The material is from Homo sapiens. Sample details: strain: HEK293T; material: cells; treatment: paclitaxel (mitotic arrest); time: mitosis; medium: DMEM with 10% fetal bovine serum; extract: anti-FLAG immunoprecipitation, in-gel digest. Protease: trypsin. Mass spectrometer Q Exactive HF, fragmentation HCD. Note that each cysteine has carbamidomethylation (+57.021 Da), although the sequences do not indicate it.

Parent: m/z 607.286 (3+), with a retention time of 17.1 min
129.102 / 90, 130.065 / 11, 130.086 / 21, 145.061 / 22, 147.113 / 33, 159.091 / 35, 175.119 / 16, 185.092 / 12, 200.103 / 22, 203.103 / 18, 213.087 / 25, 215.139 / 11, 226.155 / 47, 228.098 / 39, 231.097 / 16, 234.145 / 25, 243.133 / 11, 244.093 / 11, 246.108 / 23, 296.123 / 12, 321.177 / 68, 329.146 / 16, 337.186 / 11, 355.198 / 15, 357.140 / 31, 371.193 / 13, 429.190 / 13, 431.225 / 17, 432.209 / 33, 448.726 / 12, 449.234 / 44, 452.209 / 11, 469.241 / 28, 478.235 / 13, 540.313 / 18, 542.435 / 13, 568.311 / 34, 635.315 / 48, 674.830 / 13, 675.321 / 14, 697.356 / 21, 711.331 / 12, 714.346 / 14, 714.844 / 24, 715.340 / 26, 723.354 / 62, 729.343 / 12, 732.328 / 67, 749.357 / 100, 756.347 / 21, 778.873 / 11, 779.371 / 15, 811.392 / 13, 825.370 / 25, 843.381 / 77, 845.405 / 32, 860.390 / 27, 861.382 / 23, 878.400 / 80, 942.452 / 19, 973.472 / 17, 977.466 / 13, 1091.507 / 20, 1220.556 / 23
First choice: SGTEPKENVENWQSSK
Probability correct: 99%
Other contenders: none in contention
PTMs: none; Calculated mass: 1818.8384 Da; Share of listed intensity explained: 81%; Cleavages seen: 14 of 15; From protein: Pre-mRNA cleavage complex 2 protein Pcf11 (PCF11, O94913); Location: 577-592
Fragment ions:
129.102 / 90 (y1-H2O), 130.065 / 11 (n/a), 130.086 / 21 (y1-NH3), 145.061 / 22 (b2), 147.113 / 33 (y1), 159.091 / 35 (imm(W)), 175.119 / 16 (n/a), 185.092 / 12 (n/a), 200.103 / 22 (n/a), 203.103 / 18 (internal TE-CO), 213.087 / 25 (internal TE-H2O), 215.139 / 11 (n/a), 226.155 / 47 (internal PK), 228.098 / 39 (b3-H2O), 231.097 / 16 (internal TE), 234.145 / 25 (y2), 243.133 / 11 (n/a), 244.093 / 11 (internal EN), 246.108 / 23 (b3), 296.123 / 12 (n/a), 321.177 / 68 (y3), 329.146 / 16 (n/a), 337.186 / 11 (internal EPK-H2O), 355.198 / 15 (internal EPK), 357.140 / 31 (b4-H2O), 371.193 / 13 (n/a), 429.190 / 13 (internal NWQ), 431.225 / 17 (y4-H2O), 432.209 / 33 (y4-NH3), 448.726 / 12 (n/a), 449.234 / 44 (y4), 452.209 / 11 (n/a), 469.241 / 28 (internal PKEN), 478.235 / 13 (n/a), 540.313 / 18 (n/a), 542.435 / 13 (n/a), 568.311 / 34 (internal PKENV), 635.315 / 48 (y5), 674.830 / 13 (y11++), 675.321 / 14 (n/a), 697.356 / 21 (n/a), 711.331 / 12 (b7-H2O), 714.346 / 14 (y12-H2O++), 714.844 / 24 (y12-NH3++), 715.340 / 26 (y12-NH3++ M+1), 723.354 / 62 (y12++), 729.343 / 12 (b7), 732.328 / 67 (y6-NH3), 749.357 / 100 (y6), 756.347 / 21 (n/a), 778.873 / 11 (y13-H2O++), 779.371 / 15 (y13-H2O++ M+1), 811.392 / 13 (n/a), 825.370 / 25 (b8-H2O), 843.381 / 77 (b8), 845.405 / 32 (n/a), 860.390 / 27 (y7-H2O), 861.382 / 23 (n/a), 878.400 / 80 (y7), 942.452 / 19 (b9), 973.472 / 17 (n/a), 977.466 / 13 (y8), 1091.507 / 20 (y9), 1220.556 / 23 (y10)